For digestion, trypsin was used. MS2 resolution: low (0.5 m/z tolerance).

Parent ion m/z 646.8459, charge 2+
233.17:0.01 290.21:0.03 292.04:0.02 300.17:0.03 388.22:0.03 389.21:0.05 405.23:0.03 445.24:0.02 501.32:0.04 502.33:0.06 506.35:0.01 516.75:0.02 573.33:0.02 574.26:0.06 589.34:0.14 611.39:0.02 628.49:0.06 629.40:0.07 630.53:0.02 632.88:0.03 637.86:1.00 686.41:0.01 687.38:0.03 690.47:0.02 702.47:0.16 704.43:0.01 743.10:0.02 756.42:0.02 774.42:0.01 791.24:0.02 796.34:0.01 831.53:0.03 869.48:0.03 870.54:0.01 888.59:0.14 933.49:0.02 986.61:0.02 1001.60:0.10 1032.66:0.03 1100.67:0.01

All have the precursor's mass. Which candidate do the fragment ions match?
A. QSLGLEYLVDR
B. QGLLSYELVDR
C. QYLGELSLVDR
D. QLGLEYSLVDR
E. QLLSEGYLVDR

C; QYLGELSLVDR. Matched b and y ions: 5 for A, 4 for B, 14 for C, 6 for D and 5 for E.

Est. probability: 0.99
Annotated peaks: y2 at 290.21, b2 at 292.04, b3-NH3 at 388.22, y3 at 389.21, b3 at 405.23, b4-NH3 at 445.24, y9++ at 501.32, y4 at 502.33, b5-H2O at 573.33, b5-NH3 at 574.26, y5 at 589.34, precursor-H2O++ at 637.86, b6-H2O at 686.41, b6-NH3 at 687.38, y6 at 702.47, b6 at 704.43, b7-NH3 at 774.42, y7 at 831.53, y8 at 888.59, y9 at 1001.60